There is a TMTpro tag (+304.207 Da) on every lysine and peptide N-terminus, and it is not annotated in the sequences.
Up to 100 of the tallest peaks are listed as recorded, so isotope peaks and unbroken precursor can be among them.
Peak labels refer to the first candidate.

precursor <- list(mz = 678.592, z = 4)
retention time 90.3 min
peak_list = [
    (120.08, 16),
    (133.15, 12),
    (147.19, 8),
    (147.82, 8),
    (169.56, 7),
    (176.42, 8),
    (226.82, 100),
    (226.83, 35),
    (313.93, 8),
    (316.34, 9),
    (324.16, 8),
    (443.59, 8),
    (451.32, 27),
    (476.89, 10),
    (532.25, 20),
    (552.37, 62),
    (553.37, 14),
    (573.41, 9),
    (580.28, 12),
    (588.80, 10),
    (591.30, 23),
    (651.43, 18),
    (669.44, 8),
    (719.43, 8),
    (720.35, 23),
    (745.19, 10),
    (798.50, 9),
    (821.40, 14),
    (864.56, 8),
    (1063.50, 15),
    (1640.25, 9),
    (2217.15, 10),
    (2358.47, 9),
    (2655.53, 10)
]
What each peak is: y1 +K at 451.32 | y2 +T at 552.37 | y3 +V at 651.43 | y4 +F at 798.50 | b3 +NGD at 591.30 | b4 +E at 720.35 | b5 +T at 821.40 | b7 +NQ at 1063.50 | F immonium at 120.08 | reporter at 133.15 | y2 isotope at 553.37
Proposed peptide: NGDETNQLMSEFENFVTK 90%
Formula: C105[13C]14H185N25[15N]4O40S
Monoisotopic mass: 2710.3405 Da
Explained intensity: 41%
Backbone bonds with an ion: 8 of 17
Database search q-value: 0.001
From protein: Uncharacterized protein (Bd2687, Q6MJT1)
Location: 306-323
Protein's organism: Bdellovibrio bacteriovorus
Measured neutral mass: 2710.339 Da
Stretches of unproven order: N1-D3, N6-Q7, L8-N14

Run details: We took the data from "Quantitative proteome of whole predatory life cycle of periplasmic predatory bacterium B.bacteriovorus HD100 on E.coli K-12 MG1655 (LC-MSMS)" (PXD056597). In terms of species, the sample is from Bdellovibrio bacteriovorus HD100. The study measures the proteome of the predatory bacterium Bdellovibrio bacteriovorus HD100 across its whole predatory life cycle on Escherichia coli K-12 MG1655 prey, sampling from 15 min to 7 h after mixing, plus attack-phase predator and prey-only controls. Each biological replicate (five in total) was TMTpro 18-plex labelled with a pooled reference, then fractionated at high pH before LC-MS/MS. The protease here was trypsin. Instrument of acquisition: Orbitrap Fusion Lumos.